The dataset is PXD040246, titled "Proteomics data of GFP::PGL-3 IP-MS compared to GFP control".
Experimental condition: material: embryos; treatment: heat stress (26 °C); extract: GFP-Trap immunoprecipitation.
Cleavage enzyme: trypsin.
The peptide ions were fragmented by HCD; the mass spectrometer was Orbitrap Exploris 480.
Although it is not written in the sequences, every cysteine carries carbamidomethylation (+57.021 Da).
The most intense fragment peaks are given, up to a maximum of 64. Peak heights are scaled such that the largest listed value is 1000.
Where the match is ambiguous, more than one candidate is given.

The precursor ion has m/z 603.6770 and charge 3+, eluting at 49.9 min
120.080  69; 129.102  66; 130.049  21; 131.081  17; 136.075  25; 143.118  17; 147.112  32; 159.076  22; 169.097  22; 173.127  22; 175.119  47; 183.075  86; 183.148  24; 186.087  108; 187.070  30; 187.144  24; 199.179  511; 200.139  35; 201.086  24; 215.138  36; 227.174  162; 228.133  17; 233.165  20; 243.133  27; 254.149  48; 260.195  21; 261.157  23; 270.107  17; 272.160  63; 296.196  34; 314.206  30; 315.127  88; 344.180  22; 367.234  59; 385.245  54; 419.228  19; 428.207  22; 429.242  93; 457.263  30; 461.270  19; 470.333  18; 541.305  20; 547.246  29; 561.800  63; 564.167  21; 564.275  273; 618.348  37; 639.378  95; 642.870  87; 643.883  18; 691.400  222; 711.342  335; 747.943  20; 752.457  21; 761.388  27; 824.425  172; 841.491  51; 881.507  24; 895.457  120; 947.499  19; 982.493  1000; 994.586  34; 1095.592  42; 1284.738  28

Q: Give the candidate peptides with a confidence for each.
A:
- (ac)-SANLPPAFKPIAHYIK (confidence 0.90)

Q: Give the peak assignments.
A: 120.080 imm. F, 129.102 y1-H2O, 130.049 b1, 136.075 imm. Y, 147.112 y1, 183.075 b2-H2O, 201.086 b2, 260.195 y2, 315.127 b3, 428.207 b4, 642.870 y11²⁺, 691.400 y12²⁺, 747.943 y13²⁺, 841.491 y7, 1284.738 y11

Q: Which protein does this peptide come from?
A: HAUS6_N domain-containing protein (CELE_T23G11.7, P90969), residues 2 to 17.

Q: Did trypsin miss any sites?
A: No, none.

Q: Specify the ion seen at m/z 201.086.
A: The peak at m/z 201.086 is b2: the first 2 residues (SA), charge 1+.

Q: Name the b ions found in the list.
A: b1, b2, b3 and b4.